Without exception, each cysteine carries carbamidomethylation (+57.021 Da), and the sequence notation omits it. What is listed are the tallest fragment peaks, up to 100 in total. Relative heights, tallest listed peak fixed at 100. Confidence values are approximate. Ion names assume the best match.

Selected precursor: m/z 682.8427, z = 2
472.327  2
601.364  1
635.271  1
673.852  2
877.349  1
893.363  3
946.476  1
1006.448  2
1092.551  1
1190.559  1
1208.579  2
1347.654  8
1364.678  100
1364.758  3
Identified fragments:
y4	472.33
y5	601.36
b5	635.27
precursor-H2O++	673.85
b7	893.36
y8	946.48
b8	1006.45
b10	1190.56
y10	1208.58
precursor	1364.68
Candidate: RDFSEEEIIAR
Match confidence: fairly confident
Could also be: none
Error: -1.7 ppm
Explained intensity: 89%
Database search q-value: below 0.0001
From protein: Fatty acid oxidation complex subunit alpha (fadB, Q8X8I2)
Protein positions: 620-630
Organism: Escherichia coli
Measured neutral mass: 1363.671 Da

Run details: Organisms in this study: Saccharomyces cerevisiae and Escherichia coli str. K-12 substr. W3110. Experimental condition: extract: newly synthesised protein eluate (amino acid-blocked streptavidin beads). Digest: trypsin. Mass spectrometer: Bruker Daltonics timsTOF series.